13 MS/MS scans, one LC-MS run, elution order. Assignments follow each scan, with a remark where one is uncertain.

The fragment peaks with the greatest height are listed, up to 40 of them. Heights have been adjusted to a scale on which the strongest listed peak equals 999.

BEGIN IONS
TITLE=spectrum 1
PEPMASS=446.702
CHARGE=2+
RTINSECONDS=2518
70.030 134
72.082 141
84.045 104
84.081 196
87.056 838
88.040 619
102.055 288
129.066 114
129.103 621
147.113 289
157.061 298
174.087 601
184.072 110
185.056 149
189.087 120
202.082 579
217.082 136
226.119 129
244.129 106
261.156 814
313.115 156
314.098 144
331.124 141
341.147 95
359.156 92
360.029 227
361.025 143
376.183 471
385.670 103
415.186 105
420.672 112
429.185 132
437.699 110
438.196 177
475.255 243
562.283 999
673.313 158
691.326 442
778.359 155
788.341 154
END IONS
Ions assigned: 72.082 is imm. V, 84.045 is imm. E-H2O, 84.081 is imm. K-NH3, 87.056 is a1, 88.040 is imm. D, 102.055 is imm. E, 129.103 is y1-H2O, 147.113 is y1, 174.087 is a2, 184.072 is b2-H2O, 185.056 is b2-NH3, 189.087 is int(SE-CO), 202.082 is b2, 217.082 is int(SE), 244.129 is y2-NH3, 261.156 is y2, 313.115 is b3-H2O, 314.098 is b3-NH3, 331.124 is b3, 359.156 is y3-NH3, 376.183 is y3, 437.699 is prec-H2O++, 475.255 is y4, 562.283 is y5, 673.313 is y6-H2O, 691.326 is y6, 778.359 is y7
Rank 1: NSESVDNK
ID confidence: very likely
Precursor neutral mass: 891.389 Da

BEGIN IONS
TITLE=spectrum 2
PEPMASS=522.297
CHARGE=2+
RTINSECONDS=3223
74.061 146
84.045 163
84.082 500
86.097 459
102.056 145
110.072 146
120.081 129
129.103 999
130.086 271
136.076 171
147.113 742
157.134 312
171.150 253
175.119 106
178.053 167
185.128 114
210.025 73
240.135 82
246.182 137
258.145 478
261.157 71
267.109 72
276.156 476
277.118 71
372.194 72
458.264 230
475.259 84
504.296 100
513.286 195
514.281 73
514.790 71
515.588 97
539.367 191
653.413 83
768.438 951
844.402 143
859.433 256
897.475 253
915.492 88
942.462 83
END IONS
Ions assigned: 84.045 is imm. E-H2O, 84.082 is imm. K-NH3, 86.097 is imm. L/I, 102.056 is imm. E, 129.103 is y1-H2O, 130.086 is y1-NH3, 147.113 is y1, 258.145 is y2-H2O, 276.156 is y2, 513.286 is prec-H2O++, 539.367 is b5, 653.413 is b7, 768.438 is b8, 897.475 is b9
Rank 1: RAVVLGGDEK
ID confidence: very likely
Precursor neutral mass: 1042.579 Da

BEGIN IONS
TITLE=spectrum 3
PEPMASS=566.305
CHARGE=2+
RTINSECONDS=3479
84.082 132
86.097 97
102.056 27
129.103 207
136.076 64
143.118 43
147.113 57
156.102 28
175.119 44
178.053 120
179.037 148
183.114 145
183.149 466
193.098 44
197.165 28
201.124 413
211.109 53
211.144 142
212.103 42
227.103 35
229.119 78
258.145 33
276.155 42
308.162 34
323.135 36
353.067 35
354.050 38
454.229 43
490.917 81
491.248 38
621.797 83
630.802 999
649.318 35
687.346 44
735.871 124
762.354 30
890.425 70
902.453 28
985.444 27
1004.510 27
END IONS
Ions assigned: 84.082 is imm. K-NH3, 86.097 is imm. L/I, 102.056 is imm. E, 175.119 is y1, 308.162 is y5-H2O++, 762.354 is y6, 890.425 is y7
Rank 1: KIQEELTDR
ID confidence: very likely
Precursor neutral mass: 1130.595 Da

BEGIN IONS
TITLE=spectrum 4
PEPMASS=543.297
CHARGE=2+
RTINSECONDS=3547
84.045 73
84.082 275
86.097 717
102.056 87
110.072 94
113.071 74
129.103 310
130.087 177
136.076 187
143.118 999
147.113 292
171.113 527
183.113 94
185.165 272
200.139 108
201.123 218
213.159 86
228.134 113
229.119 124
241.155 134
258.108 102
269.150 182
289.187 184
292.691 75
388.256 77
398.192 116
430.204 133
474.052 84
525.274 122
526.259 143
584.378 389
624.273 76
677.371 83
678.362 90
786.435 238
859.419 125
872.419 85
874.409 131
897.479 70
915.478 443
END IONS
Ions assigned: 84.045 is imm. E-H2O, 84.082 is imm. K-NH3, 102.056 is imm. E, 129.103 is y1-H2O, 130.087 is y1-NH3, 143.118 is a2, 147.113 is y1, 171.113 is b2, 200.139 is y2-H2O, 201.123 is y2-NH3, 229.119 is int(VE), 289.187 is y3, 292.691 is y6++, 388.256 is y4, 584.378 is y6, 786.435 is y8, 915.478 is y9
Rank 1: AVESDPVVAAK
ID confidence: near certain
Precursor neutral mass: 1084.579 Da

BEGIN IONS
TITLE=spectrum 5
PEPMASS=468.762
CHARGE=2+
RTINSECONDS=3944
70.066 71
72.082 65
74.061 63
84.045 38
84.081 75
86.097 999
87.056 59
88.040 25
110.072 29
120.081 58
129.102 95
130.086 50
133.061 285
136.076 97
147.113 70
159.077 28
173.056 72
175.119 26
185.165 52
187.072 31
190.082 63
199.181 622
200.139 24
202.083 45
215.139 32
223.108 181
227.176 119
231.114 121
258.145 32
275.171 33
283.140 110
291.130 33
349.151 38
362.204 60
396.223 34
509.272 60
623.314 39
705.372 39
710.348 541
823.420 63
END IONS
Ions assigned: 84.045 is imm. Q-NH3, 84.081 is imm. K-NH3, 86.097 is imm. L/I, 87.056 is imm. N, 120.081 is imm. F, 129.102 is y1-H2O, 130.086 is y1-NH3, 147.113 is y1, 199.181 is a2, 202.083 is int(SN), 227.176 is b2, 258.145 is y2-NH3, 275.171 is y2, 349.151 is int(SNF), 362.204 is y3, 509.272 is y4, 623.314 is y5, 710.348 is y6
Rank 1: LISNFSQK
ID confidence: near certain
Precursor neutral mass: 935.509 Da

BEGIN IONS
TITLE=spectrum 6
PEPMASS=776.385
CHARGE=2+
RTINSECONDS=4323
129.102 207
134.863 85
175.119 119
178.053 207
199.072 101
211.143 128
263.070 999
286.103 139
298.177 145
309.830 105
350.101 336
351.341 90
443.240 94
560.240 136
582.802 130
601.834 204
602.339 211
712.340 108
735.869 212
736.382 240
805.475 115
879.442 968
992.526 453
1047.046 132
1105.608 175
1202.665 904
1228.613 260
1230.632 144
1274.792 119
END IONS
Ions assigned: 129.102 is y1-H2O, 199.072 is b2-CH4SO, 211.143 is int(PL), 263.070 is b2, 286.103 is b3-CH4SO, 298.177 is int(SPL), 350.101 is b3, 560.240 is b5, 601.834 is y11++, 602.339 is y11++ 13C, 879.442 is y8, 992.526 is y9, 1105.608 is y10, 1202.665 is y11
Rank 1: M(+15.99)DSPLITTENSTVK
ID confidence: very likely
Precursor neutral mass: 1550.755 Da

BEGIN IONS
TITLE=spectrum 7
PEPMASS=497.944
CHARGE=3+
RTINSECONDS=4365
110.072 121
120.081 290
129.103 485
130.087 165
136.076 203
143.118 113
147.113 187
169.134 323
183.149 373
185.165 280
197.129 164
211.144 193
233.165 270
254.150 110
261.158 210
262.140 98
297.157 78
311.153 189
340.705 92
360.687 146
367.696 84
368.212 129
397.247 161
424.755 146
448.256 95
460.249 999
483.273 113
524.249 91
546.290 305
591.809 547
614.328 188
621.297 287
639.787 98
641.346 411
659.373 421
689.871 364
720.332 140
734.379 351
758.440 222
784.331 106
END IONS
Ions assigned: 110.072 is imm. H, 129.103 is y1-H2O, 130.087 is y1-NH3, 147.113 is y1, 169.134 is int(PV-CO), 183.149 is a2, 197.129 is int(PV), 211.144 is b2, 254.150 is int(PVG), 262.140 is y2, 367.696 is b7++, 448.256 is y8++, 460.249 is y13+++, 546.290 is y5, 591.809 is y11++, 621.297 is int(PVGETH), 641.346 is y12++, 659.373 is y6, 689.871 is y13++, 734.379 is b7, 758.440 is y7
Rank 1: LPVGETHVLGVQDK
ID confidence: near certain
Precursor neutral mass: 1490.810 Da

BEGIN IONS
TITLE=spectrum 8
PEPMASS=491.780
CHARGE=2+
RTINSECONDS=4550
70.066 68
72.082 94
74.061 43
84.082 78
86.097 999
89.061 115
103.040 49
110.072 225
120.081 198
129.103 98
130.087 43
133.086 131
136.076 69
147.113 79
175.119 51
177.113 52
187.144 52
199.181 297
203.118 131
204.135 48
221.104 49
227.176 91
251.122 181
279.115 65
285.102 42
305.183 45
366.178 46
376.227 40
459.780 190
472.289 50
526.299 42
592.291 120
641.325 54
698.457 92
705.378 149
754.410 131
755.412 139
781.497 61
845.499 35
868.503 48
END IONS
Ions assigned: 70.066 is imm. P, 86.097 is imm. L/I, 110.072 is imm. H, 175.119 is y1, 221.104 is b2-CH4SO, 285.102 is b2, 459.780 is prec-CH4SO++, 472.289 is y4, 698.457 is y6, 781.497 is y7-CH4SO, 845.499 is y7
Rank 1: HM(+15.99)LLPSLR
ID confidence: near certain
Precursor neutral mass: 981.545 Da

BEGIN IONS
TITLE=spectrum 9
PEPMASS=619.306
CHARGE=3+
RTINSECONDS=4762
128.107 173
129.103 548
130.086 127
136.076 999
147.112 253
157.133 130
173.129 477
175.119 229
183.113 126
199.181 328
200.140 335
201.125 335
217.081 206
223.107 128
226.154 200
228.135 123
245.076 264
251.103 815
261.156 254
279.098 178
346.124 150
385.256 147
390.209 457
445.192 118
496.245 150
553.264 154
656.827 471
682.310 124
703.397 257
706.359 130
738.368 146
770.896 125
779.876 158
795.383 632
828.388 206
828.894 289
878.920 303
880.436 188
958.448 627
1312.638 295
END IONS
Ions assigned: 129.103 is y1-H2O, 130.086 is y1-NH3, 136.076 is imm. Y, 147.112 is y1, 173.129 is a2, 183.113 is b2-H2O, 201.125 is b2, 217.081 is int(TD), 226.154 is int(PK), 245.076 is int(DE), 261.156 is y2, 346.124 is int(TDE), 445.192 is b4, 553.264 is y4, 656.827 is y10++, 682.310 is y5, 706.359 is y11++, 770.896 is y12++, 795.383 is y6, 828.388 is y13++, 828.894 is y13++ 13C, 878.920 is y14++, 880.436 is b8-H2O, 958.448 is y7, 1312.638 is y10
Rank 1: VTDEVPKEYLEYENK
ID confidence: near certain
Precursor neutral mass: 1854.896 Da

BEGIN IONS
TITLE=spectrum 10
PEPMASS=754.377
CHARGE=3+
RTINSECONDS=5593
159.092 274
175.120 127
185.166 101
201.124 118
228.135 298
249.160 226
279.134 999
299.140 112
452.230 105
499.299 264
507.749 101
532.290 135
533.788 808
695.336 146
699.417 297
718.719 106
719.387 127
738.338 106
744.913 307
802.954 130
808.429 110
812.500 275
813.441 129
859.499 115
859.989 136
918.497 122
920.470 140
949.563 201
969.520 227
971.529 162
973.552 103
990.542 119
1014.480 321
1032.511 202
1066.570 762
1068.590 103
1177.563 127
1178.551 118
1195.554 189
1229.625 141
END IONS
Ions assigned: 159.092 is imm. W, 249.160 is a2, 507.749 is b9-H2O++, 533.788 is y9++, 969.520 is y8, 1014.480 is b9-H2O, 1066.570 is y9, 1195.554 is b10, 1229.625 is y10
Rank 1: YIAAHNNFTYPGVETWLHK
ID confidence: toss-up
Precursor neutral mass: 2260.109 Da

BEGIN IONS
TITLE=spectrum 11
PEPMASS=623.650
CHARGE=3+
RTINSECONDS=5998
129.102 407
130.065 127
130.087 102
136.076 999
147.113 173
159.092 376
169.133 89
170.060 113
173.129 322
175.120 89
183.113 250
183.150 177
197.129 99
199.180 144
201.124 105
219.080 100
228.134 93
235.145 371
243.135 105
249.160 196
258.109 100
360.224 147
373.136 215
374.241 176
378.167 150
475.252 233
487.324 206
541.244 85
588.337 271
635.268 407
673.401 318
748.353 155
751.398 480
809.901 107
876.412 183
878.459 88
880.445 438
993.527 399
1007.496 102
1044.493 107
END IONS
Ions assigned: 129.102 is y1-H2O, 130.087 is y1-NH3, 136.076 is imm. Y, 147.113 is y1, 235.145 is a2, 243.135 is int(LE), 258.109 is int(DAA), 360.224 is y3, 373.136 is int(DAAD), 378.167 is b3, 475.252 is y4, 588.337 is y5, 635.268 is b6, 748.353 is b7, 751.398 is y6, 876.412 is b8, 880.445 is y7, 993.527 is y8
Rank 1: YVDAADIQLEYLDNVK
ID confidence: near certain
Precursor neutral mass: 1867.928 Da

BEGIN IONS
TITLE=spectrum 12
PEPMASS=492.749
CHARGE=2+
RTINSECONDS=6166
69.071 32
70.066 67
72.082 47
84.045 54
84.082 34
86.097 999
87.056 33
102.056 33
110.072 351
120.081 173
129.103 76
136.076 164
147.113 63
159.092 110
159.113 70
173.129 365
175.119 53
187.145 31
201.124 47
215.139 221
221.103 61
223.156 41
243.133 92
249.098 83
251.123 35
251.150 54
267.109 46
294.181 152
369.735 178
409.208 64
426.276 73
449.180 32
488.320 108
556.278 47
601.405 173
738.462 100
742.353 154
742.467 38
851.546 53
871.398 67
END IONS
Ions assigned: 84.045 is imm. E-H2O, 84.082 is imm. K-NH3, 86.097 is imm. L/I, 102.056 is imm. E, 120.081 is imm. F, 129.103 is y1-H2O, 147.113 is y1, 159.092 is imm. W, 215.139 is a2, 243.133 is b2, 294.181 is y2, 409.208 is y3, 449.180 is int(WFD), 556.278 is y4, 742.353 is y5, 871.398 is y6
Rank 1: IEWFDFK
ID confidence: very likely
Precursor neutral mass: 983.483 Da

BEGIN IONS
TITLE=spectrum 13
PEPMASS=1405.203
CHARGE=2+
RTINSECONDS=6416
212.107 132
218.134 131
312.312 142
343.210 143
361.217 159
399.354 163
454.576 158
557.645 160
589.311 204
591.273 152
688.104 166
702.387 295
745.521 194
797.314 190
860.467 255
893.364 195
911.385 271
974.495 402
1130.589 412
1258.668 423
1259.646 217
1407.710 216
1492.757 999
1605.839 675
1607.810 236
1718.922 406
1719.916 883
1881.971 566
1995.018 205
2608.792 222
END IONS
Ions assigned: 343.210 is y3-H2O, 361.217 is y3, 589.311 is y6, 702.387 is y7, 797.314 is b7-H2O, 860.467 is y9, 911.385 is b8-NH3, 974.495 is y10, 1130.589 is y12, 1258.668 is y13, 1492.757 is y15, 1605.839 is y16, 1718.922 is y17, 1881.971 is y18
Rank 1: SYYGENTLYLLSFQGVNGTLGGNSVR
ID confidence: very likely
Precursor neutral mass: 2808.391 Da

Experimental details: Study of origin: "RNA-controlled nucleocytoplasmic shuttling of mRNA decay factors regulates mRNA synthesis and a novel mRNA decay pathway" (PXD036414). Organism(s): Saccharomyces cerevisiae. Experimental condition: treatment: anti-FLAG pull-down (bait Xrn1-FLAG); extract: SDS-PAGE in-gel tryptic digest. The protease used was trypsin. Spectra were acquired by HCD fragmentation; the instrument was Q Exactive.